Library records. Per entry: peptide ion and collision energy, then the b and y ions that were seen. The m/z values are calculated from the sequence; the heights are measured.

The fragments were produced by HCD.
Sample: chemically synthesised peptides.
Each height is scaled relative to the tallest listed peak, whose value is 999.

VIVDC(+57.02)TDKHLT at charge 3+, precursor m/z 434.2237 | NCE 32
120.066:539 "y1",
213.160:819 "b2",
233.150:390 "y2",
370.208:569 "y3",
437.708:719 "y7^2",
495.221:849 "y8^2",
498.303:390 "y4",
544.756:999 "y9^2",
601.298:270 "y10^2",
613.330:230 "y5",
714.378:480 "y6",
874.409:490 "y7",
989.436:899 "y8",
1088.504:90 "y9"

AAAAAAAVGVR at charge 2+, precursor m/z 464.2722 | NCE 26
143.081:440 "b2",
175.119:40 "y1",
214.119:599 "b3",
274.187:30 "y2",
285.156:430 "b4",
322.198:40 "y7^2",
331.209:200 "y3",
356.193:290 "b5",
357.716:20 "y8^2",
393.235:60 "y9^2",
427.230:140 "b6",
430.277:240 "y4",
498.267:60 "b7",
501.314:480 "y5",
572.352:839 "y6",
597.336:20 "b8",
643.389:999 "y7",
714.426:579 "y8",
785.463:480 "y9",
856.500:20 "y10"

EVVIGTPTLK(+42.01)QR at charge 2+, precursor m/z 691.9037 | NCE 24
175.119:30 "y1",
229.118:330 "b2",
303.178:50 "y2",
328.187:599 "b3",
392.737:90 "y6^2",
441.271:140 "b4",
443.261:20 "y7^2",
471.772:20 "y8^2",
473.283:70 "y3",
498.292:60 "b5",
528.314:170 "y9^2",
577.848:140 "y10^2",
586.367:20 "y4",
599.340:120 "b6",
687.415:30 "y5",
784.468:979 "y6",
885.515:220 "y7",
942.537:999 "y8",
1055.621:380 "y9",
1154.689:90 "y10"

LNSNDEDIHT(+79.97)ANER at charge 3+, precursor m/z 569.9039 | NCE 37
175.119:569 "y1",
228.134:509 "b2",
304.162:190 "y2",
404.161:500 "y6^2",
418.204:430 "y3",
460.703:310 "y7^2",
489.242:999 "y4",
518.216:150 "y8^2",
582.738:140 "y9^2",
670.256:140 "y5",
697.273:190 "y11^2",
740.789:260 "y12^2",
807.315:190 "y6",
920.399:200 "y7",
1164.468:70 "y9"

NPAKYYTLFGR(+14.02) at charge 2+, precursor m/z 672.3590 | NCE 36
189.135:140 "y1",
212.103:360 "b2",
246.156:40 "y2",
283.140:200 "b3",
393.224:90 "y3",
411.235:40 "b4",
506.309:80 "y4",
531.293:90 "y8^2",
566.811:30 "y9^2",
574.298:60 "b5",
607.356:260 "y5",
615.338:100 "y10^2",
770.420:589 "y6",
933.483:999 "y7",
1061.578:440 "y8",
1132.615:190 "y9",
1229.668:10 "y10"

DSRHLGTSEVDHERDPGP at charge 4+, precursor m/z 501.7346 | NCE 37
116.071:669 "y1",
173.092:330 "y2",
248.617:190 "b4^2",
270.145:330 "y3",
305.159:70 "b5^2",
333.670:220 "b6^2",
359.167:420 "b3",
384.193:60 "b7^2",
404.191:230 "y7^2",
427.709:50 "b8^2",
461.704:100 "y8^2",
492.231:230 "b9^2",
496.226:999 "b4",
511.239:100 "y9^2",
540.589:80 "b14^3",
541.273:220 "y5",
541.765:60 "b10^2",
578.931:130 "b15^3",
599.278:100 "b11^2",
609.310:120 "b5",
611.282:50 "b16^3",
619.276:180 "y11^2",
630.289:70 "b17^3",
666.332:60 "b6",
669.800:90 "y12^2",
670.315:440 "y6",
698.310:320 "y13^2",
767.379:70 "b7",
807.374:300 "y7",
867.893:50 "b15^2",
922.401:220 "y8",
983.454:100 "b9",
1021.470:70 "y9"

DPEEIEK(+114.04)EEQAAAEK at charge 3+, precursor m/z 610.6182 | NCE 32
147.113:639 "y1",
213.087:559 "b2",
276.155:260 "y2",
342.130:769 "b3",
347.193:599 "y3",
418.230:649 "y4",
471.172:769 "b4",
489.267:919 "y5",
559.278:490 "y9^2",
584.256:460 "b5",
617.325:659 "y6",
623.799:180 "y10^2",
680.341:260 "y11^2",
713.299:350 "b6",
746.368:919 "y7",
875.411:999 "y8",
1117.548:220 "y9"